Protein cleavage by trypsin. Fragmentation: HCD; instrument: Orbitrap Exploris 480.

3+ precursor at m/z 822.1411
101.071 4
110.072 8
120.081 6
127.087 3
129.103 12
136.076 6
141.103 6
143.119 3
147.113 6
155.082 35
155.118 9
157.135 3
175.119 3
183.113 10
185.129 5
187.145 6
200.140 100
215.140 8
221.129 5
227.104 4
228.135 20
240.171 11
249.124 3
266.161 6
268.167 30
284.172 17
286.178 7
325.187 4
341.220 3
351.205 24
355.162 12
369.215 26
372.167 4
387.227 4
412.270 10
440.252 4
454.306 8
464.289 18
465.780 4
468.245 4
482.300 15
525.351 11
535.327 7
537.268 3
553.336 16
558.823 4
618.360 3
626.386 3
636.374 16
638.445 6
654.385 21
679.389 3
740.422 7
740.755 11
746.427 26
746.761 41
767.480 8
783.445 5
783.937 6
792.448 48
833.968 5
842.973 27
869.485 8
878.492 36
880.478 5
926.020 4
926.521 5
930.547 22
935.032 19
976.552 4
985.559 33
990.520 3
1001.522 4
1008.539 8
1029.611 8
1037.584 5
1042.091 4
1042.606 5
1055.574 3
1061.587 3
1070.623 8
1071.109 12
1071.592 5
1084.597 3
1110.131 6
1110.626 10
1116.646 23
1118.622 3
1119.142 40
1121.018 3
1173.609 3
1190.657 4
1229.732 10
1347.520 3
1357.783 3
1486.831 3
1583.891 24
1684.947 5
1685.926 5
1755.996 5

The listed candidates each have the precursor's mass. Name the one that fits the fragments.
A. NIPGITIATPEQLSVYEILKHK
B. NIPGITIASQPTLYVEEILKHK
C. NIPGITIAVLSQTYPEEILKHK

Selected: A, NIPGITIATPEQLSVYEILKHK. How many b and y ions match? 28 for A, 18 for B and 17 for C.

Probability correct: 0.99
Peak annotations: immonium Q = 101.071; immonium H = 110.072; internal-PG-28 = 127.087; y1-18 = 129.103; immonium Y = 136.076; y1 = 147.113; internal-PG = 155.082; internal-IA-28 = 157.135; internal-IA = 185.129; internal-IT-28 = 187.145; a2 = 200.140; internal-IT = 215.140; internal-PE = 227.104; b2 = 228.135; y2-18 = 266.161; internal-IPG = 268.167; y2 = 284.172; internal-TIA = 286.178; b3 = 325.187; internal-PEQ = 355.162; internal-PGIT = 369.215; internal-TIAT = 387.227; y3 = 412.270; y7^2+ = 465.780; internal-PEQL = 468.245; internal-PGITI = 482.300; y4 = 525.351; internal-PGITIA = 553.336; y9^2+ = 558.823; y5 = 638.445; y11^2+ = 679.389; y20^3+ = 746.427; y20^3+ iso1 = 746.761; y6 = 767.480; y13-18^2+ = 783.445; y13-17^2+ = 783.937; y13^2+ = 792.448; y14-18^2+ = 833.968; y14^2+ = 842.973; y15-18^2+ = 869.485; y15^2+ = 878.492; y16-18^2+ = 926.020; y16-17^2+ = 926.521; y7 = 930.547; y16^2+ = 935.032; y17-18^2+ = 976.552; y17^2+ = 985.559; y8 = 1029.611; y18^2+ = 1042.091; y19-18^2+ = 1061.587; y19^2+ = 1070.623; y20-18^2+ = 1110.131; y20-17^2+ = 1110.626; y9 = 1116.646; y20^2+ = 1119.142; y10 = 1229.732; y11 = 1357.783; y12 = 1486.831; y13 = 1583.891; y14 = 1684.947; y15 = 1755.996